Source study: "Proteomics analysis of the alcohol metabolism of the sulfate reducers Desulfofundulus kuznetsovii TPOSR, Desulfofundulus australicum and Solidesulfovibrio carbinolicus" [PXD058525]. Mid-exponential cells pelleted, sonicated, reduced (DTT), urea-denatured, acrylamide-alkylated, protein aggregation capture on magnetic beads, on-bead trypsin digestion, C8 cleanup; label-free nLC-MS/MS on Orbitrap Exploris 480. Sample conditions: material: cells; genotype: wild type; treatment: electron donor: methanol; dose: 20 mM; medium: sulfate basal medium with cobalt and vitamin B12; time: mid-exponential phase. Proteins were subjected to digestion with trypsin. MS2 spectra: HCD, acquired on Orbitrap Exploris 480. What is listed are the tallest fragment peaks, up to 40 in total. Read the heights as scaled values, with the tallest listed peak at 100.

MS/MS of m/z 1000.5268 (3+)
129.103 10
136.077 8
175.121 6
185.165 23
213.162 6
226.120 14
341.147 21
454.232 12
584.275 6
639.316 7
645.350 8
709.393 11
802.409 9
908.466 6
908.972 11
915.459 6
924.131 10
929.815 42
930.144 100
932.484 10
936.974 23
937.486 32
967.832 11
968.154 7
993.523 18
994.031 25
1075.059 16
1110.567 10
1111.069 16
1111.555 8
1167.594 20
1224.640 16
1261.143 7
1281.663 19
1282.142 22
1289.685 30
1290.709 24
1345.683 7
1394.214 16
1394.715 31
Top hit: VLPQDLNAYLGPDADKPLFSQEQTALR
Conf.: 99%
Mods: none | Elemental formula: C134H211N35O43 | Mass error: +6.2 ppm | Intensity explained: 53% | Bonds covered: 13 of 26 | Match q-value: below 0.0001 | Observed mass: 2998.559 Da
Fragment annotation: {"136.077": "Y immonium", "175.121": "y1", "185.165": "a2", "213.162": "b2", "341.147": "internal PQD", "454.232": "internal LPQD", "639.316": "internal PQDLNA", "645.350": "y11 2+", "709.393": "y12 2+", "908.466": "y16 2+", "908.972": "y16 2+ iso1", "915.459": "y8-NH3", "932.484": "y8", "936.974": "y17 2+", "993.523": "y18 2+", "994.031": "y18 2+ iso1", "1075.059": "y19 2+", "1110.567": "y20 2+", "1111.069": "y20 2+ iso1", "1167.594": "y21 2+", "1281.663": "b12", "1289.685": "y11", "1345.683": "y24 2+", "1394.214": "y25 2+", "1394.715": "y25 2+ iso1"}